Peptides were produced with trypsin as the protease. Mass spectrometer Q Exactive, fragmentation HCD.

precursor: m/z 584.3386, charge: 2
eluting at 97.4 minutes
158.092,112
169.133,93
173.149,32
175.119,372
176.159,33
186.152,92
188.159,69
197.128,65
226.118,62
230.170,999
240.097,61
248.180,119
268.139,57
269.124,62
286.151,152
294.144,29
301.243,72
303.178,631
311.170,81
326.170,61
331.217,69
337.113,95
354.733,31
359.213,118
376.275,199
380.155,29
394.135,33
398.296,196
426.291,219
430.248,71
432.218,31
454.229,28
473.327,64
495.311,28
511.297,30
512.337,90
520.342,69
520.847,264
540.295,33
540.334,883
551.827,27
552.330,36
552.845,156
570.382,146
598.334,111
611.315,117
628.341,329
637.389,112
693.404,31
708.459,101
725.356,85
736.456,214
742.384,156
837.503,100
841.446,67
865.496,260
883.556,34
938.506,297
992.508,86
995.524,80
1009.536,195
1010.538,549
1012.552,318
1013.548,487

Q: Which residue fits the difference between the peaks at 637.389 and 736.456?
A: Measured gap 99.067 versus residue mass 99.068: a match to valine (V).

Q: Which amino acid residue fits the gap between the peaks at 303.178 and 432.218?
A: Measured gap 129.040 versus residue mass 129.043: a match to glutamate (E).

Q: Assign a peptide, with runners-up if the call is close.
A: (tmt)-PVNPVEQR
Probability: 99%
Other candidates: none close

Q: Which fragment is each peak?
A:
| m/z | ion |
|---|---|
| 230.17 | cleaved tag |
| 540.33 | b3 |
| 303.18 | y2 |
| 175.12 | y1 |
| 628.34 | y5 |
| 865.50 | b6 |
| 426.29 | b2 |
| 736.46 | b5 |
| 398.30 | a2 |
| 742.38 | y6 |
| 286.15 | y2-NH3 |
| 611.32 | y5-NH3 |
| 637.39 | b4 |
| 158.09 | y1-NH3 |
| 708.46 | a5 |
| 837.50 | a6 |
| 169.13 | int(PV-CO) |
| 512.34 | a3 |
| 725.36 | y6-NH3 |
| 311.17 | int(VNP) |
| 841.45 | y7 |
| 197.13 | int(PV) |
| 326.17 | int(PVE) |
| 432.22 | y3 |
| 454.23 | int(PVEQ) |

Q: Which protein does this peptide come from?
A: Complement C1r subcomponent (C1R, P00736), residues 454 to 461.

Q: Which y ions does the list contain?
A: y1, y2, y3, y5, y6 and y7.